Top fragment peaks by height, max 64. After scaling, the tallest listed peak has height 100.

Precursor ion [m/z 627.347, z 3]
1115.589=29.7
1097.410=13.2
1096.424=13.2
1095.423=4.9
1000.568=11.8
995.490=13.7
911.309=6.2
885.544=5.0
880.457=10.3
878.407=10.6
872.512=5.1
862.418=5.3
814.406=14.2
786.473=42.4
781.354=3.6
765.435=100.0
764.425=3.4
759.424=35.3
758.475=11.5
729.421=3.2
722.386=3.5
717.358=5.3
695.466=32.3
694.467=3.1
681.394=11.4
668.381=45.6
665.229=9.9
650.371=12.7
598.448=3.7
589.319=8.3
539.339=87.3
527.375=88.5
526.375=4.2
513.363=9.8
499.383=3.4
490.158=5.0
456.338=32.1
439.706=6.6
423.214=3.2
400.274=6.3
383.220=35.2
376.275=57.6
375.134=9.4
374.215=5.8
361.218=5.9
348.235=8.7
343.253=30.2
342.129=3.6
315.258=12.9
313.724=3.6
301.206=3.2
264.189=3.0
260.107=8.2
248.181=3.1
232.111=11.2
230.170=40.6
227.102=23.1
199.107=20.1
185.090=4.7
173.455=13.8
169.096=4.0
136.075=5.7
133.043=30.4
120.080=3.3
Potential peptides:
1) (+229.16)-IIAVC(+57.02)VDDPEYK(+229.16) (0.99)
Modifications: a TMT 6/10/11-plex tag on the N-terminus, carbamidomethylation on C5 and a TMT 6/10/11-plex tag on K12
Monoisotopic mass: 1879.0167 Da
Backbone bonds with an ion: 10 of 11
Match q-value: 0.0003
Peaks accounted for: 765.435 (y_4) | 527.375 (b_3) | 539.339 (y_2) | 376.275 (y_1) | 668.381 (y_3) | 786.473 (b_5) | 230.170 (whole tag) | 383.220 (y_4^2) | 456.338 (b_2) | 133.043 (immonium C(cam)) | 343.253 (b_1) | 1115.589 (b_8) | 227.102 (int. PE) | 199.107 (int. PE-28) | 995.490 (y_6) | 315.258 (a_1) | 650.371 (y_3-18) | 1000.568 (b_7) | 758.475 (a_5) | 232.111 (int. VC(+57.02)-28) | 880.457 (y_5) | 375.134 (int. C(+57.02)VD) | 260.107 (int. VC(+57.02)) | 374.215 (y_4-18^2) | 136.075 (immonium Y) | 885.544 (b_6) | 490.158 (int. C(+57.02)VDD) | 342.129 (int. DPE) | 499.383 (a_3)

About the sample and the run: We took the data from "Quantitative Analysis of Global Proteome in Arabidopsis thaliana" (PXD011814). Species of origin: Arabidopsis thaliana. Experimental condition: material: seedling. Protease: trypsin. The mass spectrometer used was Q Exactive, with HCD as the fragmentation method.